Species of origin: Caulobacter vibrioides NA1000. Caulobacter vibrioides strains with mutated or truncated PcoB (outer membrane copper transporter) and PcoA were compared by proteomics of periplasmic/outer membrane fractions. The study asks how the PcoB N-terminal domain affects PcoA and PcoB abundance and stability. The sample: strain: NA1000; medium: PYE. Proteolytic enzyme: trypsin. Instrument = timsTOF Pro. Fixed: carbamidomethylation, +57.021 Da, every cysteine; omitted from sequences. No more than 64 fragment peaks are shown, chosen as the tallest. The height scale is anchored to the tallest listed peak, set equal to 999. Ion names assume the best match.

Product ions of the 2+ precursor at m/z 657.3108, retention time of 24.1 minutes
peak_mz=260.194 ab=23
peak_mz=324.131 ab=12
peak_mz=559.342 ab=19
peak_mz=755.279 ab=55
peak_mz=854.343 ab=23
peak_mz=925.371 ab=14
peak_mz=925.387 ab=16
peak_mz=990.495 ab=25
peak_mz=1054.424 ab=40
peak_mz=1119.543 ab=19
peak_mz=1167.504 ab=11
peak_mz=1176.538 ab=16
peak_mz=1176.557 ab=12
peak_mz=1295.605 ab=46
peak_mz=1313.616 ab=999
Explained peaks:
1313.616 p
755.279 b8
1054.424 b11
990.495 y10
260.194 y2
854.343 b9
559.342 y5
1119.543 y11
925.387 b10
324.131 b3
1176.557 y12
1167.504 b12
Putative peptide: HGEGGMADVAELK
P(correct): 0.99
Formula: C54H88N16O20S | Monoisotopic mass: 1312.6082 Da | Mass error: -0.8 ppm | Share of listed intensity explained: 94% | Bonds covered: 8 of 12 | Protein: Adenosine 5'-monophosphoramidase (CCNA_02555, A0A0H3CAT7) | Location: 122-134 | Organism: Caulobacter vibrioides | Order taken from the database: G4-D8